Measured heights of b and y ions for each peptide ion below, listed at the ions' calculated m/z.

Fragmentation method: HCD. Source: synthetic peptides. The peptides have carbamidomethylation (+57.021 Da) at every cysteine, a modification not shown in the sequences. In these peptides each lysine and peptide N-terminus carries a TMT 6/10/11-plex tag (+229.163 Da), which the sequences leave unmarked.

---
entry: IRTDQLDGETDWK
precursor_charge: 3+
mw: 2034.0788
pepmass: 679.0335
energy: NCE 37
peaks:
- moz: 358.219
  height: 1000
  label: "b(4)(2+)"
- moz: 536.303
  height: 910
  label: "b(7)(2+)"
- moz: 562.355
  height: 820
  label: "y(2)"
- moz: 376.276
  height: 550
  label: "y(1)"
- moz: 737.373
  height: 340
  label: "b(11)(2+)"
- moz: 629.335
  height: 240
  label: "b(9)(2+)"
- moz: 677.382
  height: 230
  label: "y(3)"
- moz: 778.430
  height: 230
  label: "y(4)"
- moz: 964.494
  height: 210
  label: "y(6)"
- moz: 422.248
  height: 180
  label: "b(5)(2+)"
- moz: 715.430
  height: 130
  label: "b(4)"
- moz: 564.814
  height: 100
  label: "b(8)(2+)"
- moz: 343.254
  height: 80
  label: "b(1)"
- moz: 478.790
  height: 70
  label: "b(6)(2+)"
- moz: 1071.600
  height: 70
  label: "b(7)"
- moz: 1079.521
  height: 60
  label: "y(7)"
- moz: 250.181
  height: 40
  label: "b(2)(2+)"
- moz: 843.489
  height: 40
  label: "b(5)"
- moz: 499.355
  height: 20
  label: "b(2)"
- moz: 830.412
  height: 20
  label: "b(12)(2+)"
- moz: 907.472
  height: 20
  label: "y(5)"
- moz: 1128.621
  height: 20
  label: "b(8)"
- moz: 1257.664
  height: 20
  label: "b(9)"
- moz: 1320.663
  height: 20
  label: "y(9)"
- moz: 1473.738
  height: 20
  label: "b(11)"
- moz: 300.705
  height: 10
  label: "b(3)(2+)"

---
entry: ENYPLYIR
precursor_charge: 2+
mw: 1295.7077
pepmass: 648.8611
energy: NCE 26
peaks:
- moz: 175.119
  height: 1000
  label: "y(1)"
- moz: 846.456
  height: 850
  label: "b(5)"
- moz: 1009.519
  height: 830
  label: "b(6)"
- moz: 1122.603
  height: 620
  label: "b(7)"
- moz: 636.319
  height: 540
  label: "b(3)"
- moz: 938.509
  height: 400
  label: "y(7)"
- moz: 359.213
  height: 350
  label: "b(1)"
- moz: 661.403
  height: 340
  label: "y(5)"
- moz: 473.256
  height: 200
  label: "b(2)"
- moz: 824.466
  height: 150
  label: "y(6)"
- moz: 288.203
  height: 90
  label: "y(2)"
- moz: 733.372
  height: 50
  label: "b(4)"
- moz: 451.266
  height: 30
  label: "y(3)"

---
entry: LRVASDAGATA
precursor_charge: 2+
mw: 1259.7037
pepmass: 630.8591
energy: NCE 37
peaks:
- moz: 436.264
  height: 1000
  label: "b(6)(2+)"
- moz: 500.293
  height: 710
  label: "b(8)(2+)"
- moz: 191.103
  height: 520
  label: "y(2)"
- moz: 535.811
  height: 520
  label: "b(9)(2+)"
- moz: 586.335
  height: 250
  label: "b(10)(2+)"
- moz: 999.578
  height: 210
  label: "b(8)"
- moz: 871.520
  height: 180
  label: "b(6)"
- moz: 1070.616
  height: 150
  label: "b(9)"
- moz: 471.782
  height: 130
  label: "b(7)(2+)"
- moz: 942.557
  height: 50
  label: "b(7)"
- moz: 343.254
  height: 40
  label: "b(1)"
- moz: 378.750
  height: 40
  label: "b(5)(2+)"
- moz: 499.355
  height: 40
  label: "b(2)"
- moz: 756.493
  height: 30
  label: "b(5)"
- moz: 918.464
  height: 20
  label: "y(10)"
- moz: 262.140
  height: 10
  label: "y(3)"
- moz: 669.461
  height: 10
  label: "b(4)"

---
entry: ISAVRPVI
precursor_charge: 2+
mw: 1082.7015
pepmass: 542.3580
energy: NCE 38
peaks:
- moz: 378.750
  height: 1000
  label: "b(5)(2+)"
- moz: 501.323
  height: 790
  label: "b(3)"
- moz: 741.462
  height: 610
  label: "y(7)"
- moz: 600.392
  height: 420
  label: "b(4)"
- moz: 343.254
  height: 370
  label: "b(1)"
- moz: 328.223
  height: 300
  label: "y(3)"
- moz: 430.286
  height: 190
  label: "b(2)"
- moz: 476.811
  height: 190
  label: "b(7)(2+)"
- moz: 231.170
  height: 120
  label: "y(2)"
- moz: 654.430
  height: 90
  label: "y(6)"
- moz: 427.276
  height: 60
  label: "b(6)(2+)"
- moz: 484.324
  height: 50
  label: "y(4)"
- moz: 132.102
  height: 40
  label: "y(1)"
- moz: 756.493
  height: 40
  label: "b(5)"